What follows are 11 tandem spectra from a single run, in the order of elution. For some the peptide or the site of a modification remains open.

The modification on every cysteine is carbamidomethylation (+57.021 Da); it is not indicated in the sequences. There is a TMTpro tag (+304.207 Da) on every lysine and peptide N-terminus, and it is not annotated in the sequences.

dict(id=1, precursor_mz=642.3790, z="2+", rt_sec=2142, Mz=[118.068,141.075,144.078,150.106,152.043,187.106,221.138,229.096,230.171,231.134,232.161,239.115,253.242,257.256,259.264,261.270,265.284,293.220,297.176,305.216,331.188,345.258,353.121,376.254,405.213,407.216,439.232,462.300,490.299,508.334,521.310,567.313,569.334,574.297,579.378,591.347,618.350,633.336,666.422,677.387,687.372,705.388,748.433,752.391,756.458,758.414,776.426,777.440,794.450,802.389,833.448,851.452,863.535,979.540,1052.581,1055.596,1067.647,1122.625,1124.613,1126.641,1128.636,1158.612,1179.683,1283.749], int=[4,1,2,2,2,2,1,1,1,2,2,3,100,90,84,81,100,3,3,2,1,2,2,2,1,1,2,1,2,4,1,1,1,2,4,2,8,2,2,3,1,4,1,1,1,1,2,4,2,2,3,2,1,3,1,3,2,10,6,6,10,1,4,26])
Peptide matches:
* ANQSAGK: 0.90
Ion assignments: {"b3": 618.350, "y5-NH3": 777.440, "y3": 579.378, "b4": 705.388, "y2": 508.334, "b6": 833.448, "b5": 776.426, "b1": 376.254, "tag ion": 305.216, "y4": 666.422, "b2": 490.299, "a5": 748.433, "b5-H2O": 758.414, "b4-H2O": 687.372, "a2": 462.300}

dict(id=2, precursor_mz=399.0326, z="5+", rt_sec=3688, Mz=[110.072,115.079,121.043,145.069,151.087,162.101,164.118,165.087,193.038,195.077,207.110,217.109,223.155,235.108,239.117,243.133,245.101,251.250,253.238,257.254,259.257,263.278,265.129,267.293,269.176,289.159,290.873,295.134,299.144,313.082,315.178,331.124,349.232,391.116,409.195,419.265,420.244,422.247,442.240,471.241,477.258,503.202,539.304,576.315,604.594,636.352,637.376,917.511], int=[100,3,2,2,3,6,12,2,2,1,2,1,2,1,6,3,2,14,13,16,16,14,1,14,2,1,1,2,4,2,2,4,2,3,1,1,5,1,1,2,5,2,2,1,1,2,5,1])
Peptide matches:
* DGPPHHVLVVPLHNR: 0.90
Ion assignments: {"immonium H": 110.072, "b2": 477.258, "y5": 636.352, "y4": 539.304, "int PHHV": 471.241, "y3-NH3": 409.195, "y2": 289.159}

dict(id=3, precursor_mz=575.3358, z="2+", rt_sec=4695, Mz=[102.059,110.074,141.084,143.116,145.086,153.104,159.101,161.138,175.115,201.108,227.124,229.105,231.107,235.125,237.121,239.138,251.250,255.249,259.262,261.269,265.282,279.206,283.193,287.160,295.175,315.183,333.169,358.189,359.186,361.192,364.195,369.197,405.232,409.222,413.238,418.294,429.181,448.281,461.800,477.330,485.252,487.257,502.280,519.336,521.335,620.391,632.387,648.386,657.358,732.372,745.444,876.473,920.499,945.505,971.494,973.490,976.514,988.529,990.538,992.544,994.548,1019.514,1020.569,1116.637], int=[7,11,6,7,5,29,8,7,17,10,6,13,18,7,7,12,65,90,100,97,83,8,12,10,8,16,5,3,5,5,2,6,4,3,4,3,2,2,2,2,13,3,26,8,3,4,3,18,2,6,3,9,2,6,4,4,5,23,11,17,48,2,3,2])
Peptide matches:
* LTEPMVR: 0.90
Ion assignments: {"y4": 502.280, "b3": 648.386, "y4-NH3": 485.252, "b5": 876.473, "b2": 519.336, "y6": 732.372, "a3": 620.391, "y3": 405.232, "b4": 745.444, "b1": 418.294}

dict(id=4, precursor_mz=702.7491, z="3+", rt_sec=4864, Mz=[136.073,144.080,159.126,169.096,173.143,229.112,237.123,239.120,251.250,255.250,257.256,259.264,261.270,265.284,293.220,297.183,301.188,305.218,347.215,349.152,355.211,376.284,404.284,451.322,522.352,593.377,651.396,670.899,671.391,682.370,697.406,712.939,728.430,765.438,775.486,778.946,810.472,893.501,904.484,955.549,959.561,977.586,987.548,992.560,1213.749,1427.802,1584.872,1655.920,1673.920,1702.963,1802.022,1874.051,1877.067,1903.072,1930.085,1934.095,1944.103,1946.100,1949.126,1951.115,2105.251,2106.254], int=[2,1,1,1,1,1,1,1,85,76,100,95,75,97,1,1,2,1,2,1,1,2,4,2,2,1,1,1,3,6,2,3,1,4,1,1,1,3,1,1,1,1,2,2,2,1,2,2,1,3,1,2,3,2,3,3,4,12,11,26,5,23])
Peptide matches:
* VYDKVQNEAK: 0.90
Ion assignments: {"b3": 682.370, "y4": 765.438, "b1": 404.284, "y5": 893.501, "y7++": 712.939, "y9": 1702.963, "b8": 1584.872, "b9": 1655.920, "y1": 451.322, "y6": 992.560, "immonium Y": 136.073, "a1": 376.284, "y2": 522.352, "b5": 1213.749, "y3": 651.396, "b7++": 728.430}

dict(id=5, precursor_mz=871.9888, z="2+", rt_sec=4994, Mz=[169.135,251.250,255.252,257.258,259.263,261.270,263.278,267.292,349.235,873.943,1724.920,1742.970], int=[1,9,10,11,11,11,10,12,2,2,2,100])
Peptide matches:
* VLGAGGSGPSPVTPSR: 0.60
Ion assignments: {"precursor": 1742.970}

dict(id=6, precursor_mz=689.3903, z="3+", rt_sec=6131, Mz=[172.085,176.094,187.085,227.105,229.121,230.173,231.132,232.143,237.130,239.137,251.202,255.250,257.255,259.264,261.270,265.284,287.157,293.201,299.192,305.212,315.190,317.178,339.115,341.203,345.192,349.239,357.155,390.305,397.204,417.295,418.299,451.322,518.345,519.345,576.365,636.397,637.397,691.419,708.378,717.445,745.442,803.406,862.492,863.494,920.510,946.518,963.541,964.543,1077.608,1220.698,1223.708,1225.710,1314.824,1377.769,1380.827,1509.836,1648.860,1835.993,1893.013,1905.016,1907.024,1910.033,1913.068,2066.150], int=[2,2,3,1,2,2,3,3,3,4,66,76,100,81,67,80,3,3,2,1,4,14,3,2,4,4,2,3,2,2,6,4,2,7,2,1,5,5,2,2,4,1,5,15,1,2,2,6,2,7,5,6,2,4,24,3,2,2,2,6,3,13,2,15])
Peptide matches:
* ITGWGEEKLPDGR: 0.90
Ion assignments: {"precursor": 2066.150, "b2": 519.345, "b1": 418.299, "y2": 232.143, "a1": 390.305, "b8": 1509.836, "y12": 1648.860, "b12++": 946.518, "b3": 576.365, "tag ion": 305.212}

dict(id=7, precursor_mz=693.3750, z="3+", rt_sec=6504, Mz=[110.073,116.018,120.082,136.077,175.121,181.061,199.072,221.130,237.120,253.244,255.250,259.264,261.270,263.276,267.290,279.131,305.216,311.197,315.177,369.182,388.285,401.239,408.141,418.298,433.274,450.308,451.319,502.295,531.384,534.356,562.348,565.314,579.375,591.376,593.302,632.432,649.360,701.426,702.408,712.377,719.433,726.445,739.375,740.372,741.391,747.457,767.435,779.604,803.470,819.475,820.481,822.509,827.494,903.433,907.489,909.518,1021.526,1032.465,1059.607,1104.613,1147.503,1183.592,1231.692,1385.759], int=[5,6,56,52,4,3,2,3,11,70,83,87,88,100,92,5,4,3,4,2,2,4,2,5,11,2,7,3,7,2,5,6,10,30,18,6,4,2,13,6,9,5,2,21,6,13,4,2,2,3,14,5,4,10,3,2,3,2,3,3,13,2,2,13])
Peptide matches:
* LLTDCNTETFQK: 0.90
Ion assignments: {"immonium F": 120.082, "b4": 747.457, "y2": 579.375, "b2": 531.384, "y1": 451.319, "b3": 632.432, "y3": 726.445, "b1": 418.298, "y2-NH3": 562.348, "y4": 827.494, "tag ion": 305.216, "b5": 907.489, "b6": 1021.526}

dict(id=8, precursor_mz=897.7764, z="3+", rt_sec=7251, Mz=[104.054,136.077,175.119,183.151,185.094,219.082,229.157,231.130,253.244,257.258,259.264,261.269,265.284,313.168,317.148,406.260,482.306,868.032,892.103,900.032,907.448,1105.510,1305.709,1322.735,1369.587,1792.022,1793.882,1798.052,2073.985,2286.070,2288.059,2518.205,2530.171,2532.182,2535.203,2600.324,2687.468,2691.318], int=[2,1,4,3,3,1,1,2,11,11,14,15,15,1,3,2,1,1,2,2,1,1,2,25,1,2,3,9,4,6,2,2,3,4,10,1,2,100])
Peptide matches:
* TPDASMMSEDPISNLCRPPLR: 0.90
Ion assignments: {"precursor": 2691.318, "y11": 1322.735, "y20": 2286.070, "y18": 2073.985, "y1": 175.119, "b1": 406.260, "immonium M": 104.054, "precursor-NH3+++": 892.103, "y11-NH3": 1305.709, "b10": 1369.587, "b17++": 1105.510, "y4": 482.306, "b6": 907.448}

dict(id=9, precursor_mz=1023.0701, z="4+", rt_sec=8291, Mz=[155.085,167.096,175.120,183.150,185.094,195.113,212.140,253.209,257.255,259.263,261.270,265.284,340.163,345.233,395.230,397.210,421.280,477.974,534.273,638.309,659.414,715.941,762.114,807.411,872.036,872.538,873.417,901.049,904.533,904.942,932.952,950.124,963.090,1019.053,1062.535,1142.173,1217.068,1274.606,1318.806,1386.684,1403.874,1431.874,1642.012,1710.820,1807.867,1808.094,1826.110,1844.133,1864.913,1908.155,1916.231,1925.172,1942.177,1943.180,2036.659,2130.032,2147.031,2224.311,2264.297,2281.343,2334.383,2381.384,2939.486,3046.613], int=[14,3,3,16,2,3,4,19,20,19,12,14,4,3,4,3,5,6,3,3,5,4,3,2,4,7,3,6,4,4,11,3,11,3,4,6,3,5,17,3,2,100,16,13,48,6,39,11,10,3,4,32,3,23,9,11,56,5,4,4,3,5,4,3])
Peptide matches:
* KVEPGQAIPLTTVPGQGPPPGGQPDPELLQFCR: 0.90
Ion assignments: {"b8": 1431.874, "y20": 2147.031, "y16": 1807.867, "b12-H2O": 1826.110, "b13-H2O": 1925.172, "b13": 1943.180, "b7": 1318.806, "b10": 1642.012, "y15": 1710.820, "y20-NH3": 2130.032, "b12": 1844.133, "b13-H2O++": 963.090, "y17++": 932.952, "y17": 1864.913, "b11++ M+1": 872.538, "y10": 1274.606, "int PGQG": 340.163, "y8": 1062.535, "b17-H2O": 2264.297, "b11++": 872.036, "y1": 175.120, "int PP": 195.113}

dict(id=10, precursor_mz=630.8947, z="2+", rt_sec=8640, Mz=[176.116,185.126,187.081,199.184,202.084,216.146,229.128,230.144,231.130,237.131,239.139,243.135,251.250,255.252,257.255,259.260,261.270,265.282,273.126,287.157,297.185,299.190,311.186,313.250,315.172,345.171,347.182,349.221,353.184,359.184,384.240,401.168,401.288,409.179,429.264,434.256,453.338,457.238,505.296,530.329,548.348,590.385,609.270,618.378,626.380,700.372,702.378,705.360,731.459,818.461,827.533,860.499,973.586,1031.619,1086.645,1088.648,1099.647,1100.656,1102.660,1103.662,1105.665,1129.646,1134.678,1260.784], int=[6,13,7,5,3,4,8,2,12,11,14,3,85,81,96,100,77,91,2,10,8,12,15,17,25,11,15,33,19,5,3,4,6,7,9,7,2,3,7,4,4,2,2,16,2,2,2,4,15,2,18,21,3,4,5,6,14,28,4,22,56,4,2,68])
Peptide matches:
* EALLELLR: 0.90
Ion assignments: {"precursor": 1260.784, "b5": 860.499, "y7": 827.533, "b3": 618.378, "b4": 731.459, "b1": 434.256, "b2": 505.296, "y3": 401.288, "y4": 530.329, "b6": 973.586, "a3": 590.385, "y5-NH3": 626.380}

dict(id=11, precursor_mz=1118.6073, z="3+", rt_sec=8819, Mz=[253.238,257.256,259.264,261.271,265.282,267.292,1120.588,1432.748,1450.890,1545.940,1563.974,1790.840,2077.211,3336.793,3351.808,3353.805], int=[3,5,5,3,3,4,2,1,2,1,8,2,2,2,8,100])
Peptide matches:
* YKPAPLATLPSTLDPAEYDLSPETR: 0.60
Ion assignments: {"precursor": 3353.805, "b9": 1563.974, "b14": 2077.211, "b8": 1450.890, "y16": 1790.840, "b9-H2O": 1545.940}

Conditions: The sample analysed here came from Cricetulus griseus. The sample: run type: fraction series; strain: CHO-K1 GS; material: cells; extract: tryptic peptides, high pH reversed-phase fraction; fraction: fraction 3. The protein sample was treated with trypsin for digestion. Spectrometer: timsTOF Pro.